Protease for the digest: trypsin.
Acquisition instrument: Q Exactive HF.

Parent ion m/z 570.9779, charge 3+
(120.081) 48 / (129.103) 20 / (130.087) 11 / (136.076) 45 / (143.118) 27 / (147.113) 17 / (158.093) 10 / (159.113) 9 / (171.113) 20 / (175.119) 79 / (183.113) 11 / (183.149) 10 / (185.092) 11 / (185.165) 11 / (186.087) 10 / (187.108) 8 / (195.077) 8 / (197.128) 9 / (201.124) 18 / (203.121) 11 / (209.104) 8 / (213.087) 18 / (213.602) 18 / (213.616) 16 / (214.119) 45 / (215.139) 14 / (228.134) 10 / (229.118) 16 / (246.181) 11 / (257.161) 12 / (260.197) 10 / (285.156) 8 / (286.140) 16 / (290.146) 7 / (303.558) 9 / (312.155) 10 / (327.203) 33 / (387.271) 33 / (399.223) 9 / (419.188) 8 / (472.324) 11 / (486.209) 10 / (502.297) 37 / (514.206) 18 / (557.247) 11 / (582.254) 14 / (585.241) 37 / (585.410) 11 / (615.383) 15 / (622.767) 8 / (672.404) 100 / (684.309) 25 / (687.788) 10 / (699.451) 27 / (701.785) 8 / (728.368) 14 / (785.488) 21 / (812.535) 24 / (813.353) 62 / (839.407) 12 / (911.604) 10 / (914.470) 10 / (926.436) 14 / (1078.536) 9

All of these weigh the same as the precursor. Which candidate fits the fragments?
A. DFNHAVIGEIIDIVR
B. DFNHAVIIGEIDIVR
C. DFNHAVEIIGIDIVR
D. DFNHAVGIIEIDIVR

Answer C: DFNHAVEIIGIDIVR. Totals of matched b and y ions: 7 for A, 7 for B, 11 for C and 7 for D.

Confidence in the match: 0.99
Fragment annotation:
| m/z | ion |
|---|---|
| 672.40 | y6 |
| 175.12 | y1 |
| 813.35 | b7 |
| 120.08 | immonium F |
| 585.24 | b5 |
| 502.30 | y4 |
| 387.27 | y3 |
| 143.12 | int. AV-28 |
| 684.31 | b6 |
| 785.49 | y7 |
| 171.11 | int. AV |
| 201.12 | int. VE-28 |
| 514.21 | b4 |
| 286.14 | int. GID |
| 229.12 | int. VE |
| 615.38 | y5 |
| 926.44 | b8 |
| 257.16 | y2-17 |
| 557.25 | a5 |
| 486.21 | a4 |
| 158.09 | y1-17 |
| 1078.54 | b10-18 |
| 399.22 | int. IGID |
| 209.10 | int. HA |